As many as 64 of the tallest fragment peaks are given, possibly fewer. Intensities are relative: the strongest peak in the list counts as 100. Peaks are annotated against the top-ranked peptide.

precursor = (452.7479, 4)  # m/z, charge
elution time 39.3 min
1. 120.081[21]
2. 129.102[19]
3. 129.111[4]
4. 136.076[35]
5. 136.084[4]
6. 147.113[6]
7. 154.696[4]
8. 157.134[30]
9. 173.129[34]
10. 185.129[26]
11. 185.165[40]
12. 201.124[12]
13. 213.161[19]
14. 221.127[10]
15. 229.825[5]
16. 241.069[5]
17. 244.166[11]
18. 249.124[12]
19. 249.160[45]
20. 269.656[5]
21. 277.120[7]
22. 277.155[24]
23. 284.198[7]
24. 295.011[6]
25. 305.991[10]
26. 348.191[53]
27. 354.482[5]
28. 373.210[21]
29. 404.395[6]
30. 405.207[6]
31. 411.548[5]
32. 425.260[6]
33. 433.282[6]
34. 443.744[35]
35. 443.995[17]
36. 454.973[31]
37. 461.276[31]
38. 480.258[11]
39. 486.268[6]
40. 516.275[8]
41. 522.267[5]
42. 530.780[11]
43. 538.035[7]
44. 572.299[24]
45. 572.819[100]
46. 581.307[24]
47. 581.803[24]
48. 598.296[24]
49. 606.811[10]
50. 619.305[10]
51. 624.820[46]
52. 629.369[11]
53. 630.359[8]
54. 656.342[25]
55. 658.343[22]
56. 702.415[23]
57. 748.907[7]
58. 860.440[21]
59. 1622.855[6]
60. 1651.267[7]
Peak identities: b3 = 348.191, y11++ = 624.820, a2 = 249.160, immonium Y = 136.076, b4 = 461.276, y10++ isotope = 581.803, y10++ = 581.307, y10-H2O++ = 572.299, b2 = 277.155, y3 = 373.210, y7 = 860.440, y1-H2O = 129.102, y8++ = 480.258, y9++ = 530.780, b6-H2O = 629.369, int(AIV) = 284.198, y1 = 147.113, a4 = 433.282, y9-NH3++ = 522.267
Best match: YIAIVSTTVETKEPEK [0.99]
Modifications: none
Formula: C81H134N18O28
Calculated monoisotopic mass: 1806.9615 Da
Error: +0.6 ppm
Explained intensity: 40%
Source protein: Rab GDP dissociation inhibitor beta (GDI2, P50395)
Stretches of unproven order: Y1-I2, E10-E13, P14-E15

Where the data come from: The analysed material came from Homo sapiens. Digestion was done with trypsin. Precursor fragmentation: HCD.